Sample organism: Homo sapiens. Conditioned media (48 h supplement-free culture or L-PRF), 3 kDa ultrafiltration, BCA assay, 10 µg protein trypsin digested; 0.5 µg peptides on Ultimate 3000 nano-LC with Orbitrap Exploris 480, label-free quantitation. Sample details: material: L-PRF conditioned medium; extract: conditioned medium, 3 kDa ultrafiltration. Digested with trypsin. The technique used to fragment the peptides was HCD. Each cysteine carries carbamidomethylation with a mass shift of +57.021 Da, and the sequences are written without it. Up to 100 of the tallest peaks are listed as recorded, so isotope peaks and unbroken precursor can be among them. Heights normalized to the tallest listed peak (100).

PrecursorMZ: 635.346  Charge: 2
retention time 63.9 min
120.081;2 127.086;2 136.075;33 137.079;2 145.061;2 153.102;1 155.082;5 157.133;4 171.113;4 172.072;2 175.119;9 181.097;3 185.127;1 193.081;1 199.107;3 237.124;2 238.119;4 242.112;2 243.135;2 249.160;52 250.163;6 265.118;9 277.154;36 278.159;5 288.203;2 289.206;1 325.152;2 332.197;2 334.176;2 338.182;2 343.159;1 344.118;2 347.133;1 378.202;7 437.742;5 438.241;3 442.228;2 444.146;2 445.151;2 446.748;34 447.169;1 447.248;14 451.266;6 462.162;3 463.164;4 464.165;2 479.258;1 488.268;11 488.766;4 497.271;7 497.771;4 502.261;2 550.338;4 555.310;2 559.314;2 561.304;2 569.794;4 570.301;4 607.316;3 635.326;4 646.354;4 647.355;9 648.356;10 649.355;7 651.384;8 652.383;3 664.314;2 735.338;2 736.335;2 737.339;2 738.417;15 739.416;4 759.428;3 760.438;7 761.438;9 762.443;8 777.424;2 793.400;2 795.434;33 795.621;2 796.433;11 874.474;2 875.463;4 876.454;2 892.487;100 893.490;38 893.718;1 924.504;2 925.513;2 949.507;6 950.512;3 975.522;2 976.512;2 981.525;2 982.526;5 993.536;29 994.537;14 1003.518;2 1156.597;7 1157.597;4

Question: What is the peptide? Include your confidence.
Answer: IYTPGSTVLYR
ID confidence: 99%
Other contenders: none close

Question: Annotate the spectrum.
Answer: 127.086 int. PG-CO, 136.075 imm. Y, 137.079 imm. Y+i, 145.061 int. GS, 155.082 int. PG, 171.113 int. TP-CO, 175.119 y1, 181.097 int. TP-H2O, 199.107 int. TP, 237.124 int. YT-CO, 242.112 int. PGS, 249.160 a2, 250.163 a2+i, 265.118 int. YT, 277.154 b2, 278.159 b2+i, 338.182 y2, 343.159 int. TPGS, 378.202 b3, 437.742 y8-H2O^2, 438.241 y8-H2O^2+i, 442.228 int. PGSTV, 446.748 y8^2, 447.248 y8^2+i, 451.266 y3, 488.268 y9-H2O^2, 488.766 y9-H2O^2+i, 497.271 y9^2, 497.771 y9^2+i, 550.338 y4, 555.310 int. PGSTVL, 569.794 y10-H2O^2, 651.384 y5, 652.383 y5+i, 738.417 y6, 739.416 y6+i, 777.424 y7-H2O, 795.434 y7, 796.433 y7+i, 874.474 y8-H2O, 875.463 y8-NH3, 892.487 y8, 893.490 y8+i, 975.522 y9-H2O, 976.512 y9-NH3, 993.536 y9, 994.537 y9+i, 1156.597 y10, 1157.597 y10+i

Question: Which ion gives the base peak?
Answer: m/z: 892.487 | Ion: y8 | Description: the last 8 residues (PGSTVLYR), charge 1+